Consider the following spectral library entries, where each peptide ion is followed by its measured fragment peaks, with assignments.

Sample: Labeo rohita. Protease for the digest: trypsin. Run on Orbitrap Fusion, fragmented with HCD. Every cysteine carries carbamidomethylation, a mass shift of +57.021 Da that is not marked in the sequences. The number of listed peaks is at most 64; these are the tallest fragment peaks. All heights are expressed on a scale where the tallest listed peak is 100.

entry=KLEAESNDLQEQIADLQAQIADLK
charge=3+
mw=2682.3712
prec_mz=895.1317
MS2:
1498.71=6 [b13],1426.76=6 [y13],1385.63=22 [b12],1368.62=6 [b12-17],1298.71=21 [y12],1257.58=27 [b11],1185.63=100 [y11],1168.61=6 [y11-17],1128.54=46 [b10],1114.60=53 [y10],
1111.52=8 [b10-17],1000.49=56 [b9],999.57=26 [y9],983.46=6 [b9-17],887.40=44 [b8],886.49=38 [y8],869.46=16 [y8-17],772.37=7 [b7],758.43=53 [y7],749.86=14 [b13^2],
741.38=7,740.39=10,693.32=16 [b12^2],687.40=16 [y6],684.82=8 [b12-17^2],670.37=9 [y6-17],637.81=9,629.30=27 [b11^2],627.30=10,620.79=9 [b11-17^2],
571.30=23 [b5],564.78=15 [b10^2],559.34=21 [y5],556.27=9 [b10-17^2],541.29=6,499.25=13 [int(LQEQ)],446.26=35 [y4],444.20=13 [b8^2],442.26=11 [b4],428.21=13 [int(QIAD)],
424.22=5,411.18=6,410.20=5,386.16=15 [int(QEQ)],375.22=25 [y3],371.23=10 [b3],369.14=7,368.15=7 [int(QEQ-18)],357.17=5 [int(DLQ)],313.18=6 [int(QIA)],
300.15=14 [int(IAD)],260.19=27 [y2],258.11=31 [int(QE)],242.18=6 [b2],242.15=15 [int(LQ)],241.08=7,240.10=18 [int(QE-18)],201.12=7,173.48=16,173.46=10,
147.11=14 [y1],129.10=22 [y1-18],129.06=9,101.07=14 [immonium Q]
Match confidence: 0.99

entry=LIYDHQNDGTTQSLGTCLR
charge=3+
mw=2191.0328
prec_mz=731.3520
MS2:
1356.65=7,1255.60=7,1240.56=7 [b11-18],1217.58=6,1193.58=6 [y11],1157.51=10 [b10],1139.50=11 [b10-18],1095.57=30,1056.47=8 [b9],1036.53=14,
1035.51=14 [y9],1000.46=6 [b18-18^2],999.48=16,998.52=18,997.52=16,996.51=7,975.43=5,934.47=26 [y8],927.47=6,917.44=11 [y8-17],
872.44=8,822.41=12,810.40=7,806.41=63 [y7],770.38=6 [b6],719.38=38 [y6],710.82=5,709.33=9,699.33=6,697.31=8,
678.83=6,632.30=21,628.30=7,620.78=12 [b11-18^2],606.30=100 [y5],594.31=9,549.28=13 [y4],548.28=7,499.26=19,498.76=8,
458.73=7 [y8-18^2],448.23=6 [y3],414.23=6,398.17=6,341.22=10,327.13=12,299.14=16,288.20=5 [y2],258.14=5 [int(SLG)],244.16=6,
230.11=11 [int(TQ)],227.17=18 [b2],213.16=10,201.12=7 [int(SL)],199.18=47 [a2],198.09=6,185.16=18,175.12=11 [y1],173.47=36,173.13=8 [int(SL-28)],
147.11=6,136.07=20 [immonium Y],129.10=6,101.07=14 [immonium Q]
Match confidence: 0.99